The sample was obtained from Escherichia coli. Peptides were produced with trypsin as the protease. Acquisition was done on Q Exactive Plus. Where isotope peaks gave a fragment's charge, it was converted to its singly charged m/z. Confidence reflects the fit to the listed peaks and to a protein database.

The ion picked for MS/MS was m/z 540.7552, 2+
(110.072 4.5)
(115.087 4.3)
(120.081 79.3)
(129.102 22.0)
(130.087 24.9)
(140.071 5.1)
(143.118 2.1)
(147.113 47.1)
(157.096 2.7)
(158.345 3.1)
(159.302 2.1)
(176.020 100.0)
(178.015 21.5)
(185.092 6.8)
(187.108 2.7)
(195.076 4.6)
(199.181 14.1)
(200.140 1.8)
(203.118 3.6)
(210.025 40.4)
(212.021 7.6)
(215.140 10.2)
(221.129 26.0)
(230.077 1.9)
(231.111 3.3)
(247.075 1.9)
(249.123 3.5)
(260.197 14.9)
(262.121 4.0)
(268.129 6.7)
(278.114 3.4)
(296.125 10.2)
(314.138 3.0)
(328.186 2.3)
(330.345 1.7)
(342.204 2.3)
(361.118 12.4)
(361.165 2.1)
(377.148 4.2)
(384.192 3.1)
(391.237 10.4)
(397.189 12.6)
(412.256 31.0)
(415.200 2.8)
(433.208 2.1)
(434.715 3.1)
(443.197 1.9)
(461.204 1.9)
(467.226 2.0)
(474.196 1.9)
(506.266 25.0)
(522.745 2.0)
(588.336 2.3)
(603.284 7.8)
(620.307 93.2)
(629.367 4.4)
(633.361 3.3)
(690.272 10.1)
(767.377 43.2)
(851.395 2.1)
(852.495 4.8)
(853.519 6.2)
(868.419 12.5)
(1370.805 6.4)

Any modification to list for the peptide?
Yes, record cyclisation to pyroglutamate on the N-terminus.

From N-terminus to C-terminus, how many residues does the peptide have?
9 residues long.

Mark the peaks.
- 120.081: imm. F
- 129.102: y1-H2O
- 130.087: y1-NH3
- 147.113: y1
- 185.092: a2
- 195.076: b2-H2O
- 221.129: int(TF-CO)
- 230.077: int(ND)
- 231.111: int(TF-H2O)
- 247.075: int(DM)
- 249.123: int(TF)
- 260.197: y2
- 296.125: b3-H2O
- 314.138: b3
- 361.118: int(NDM)
- 377.148: int(FND)
- 384.192: y6++
- 391.237: y3
- 433.208: a4
- 434.715: y7++
- 443.197: b4-H2O
- 461.204: b4
- 506.266: y4
- 603.284: y5-NH3
- 620.307: y5
- 690.272: b6
- 767.377: y6
- 851.395: y7-NH3
- 868.419: y7

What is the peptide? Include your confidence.
1. [-17.0265]-QTTFNDMIK - 0.99

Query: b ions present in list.
b3, b4 and b6.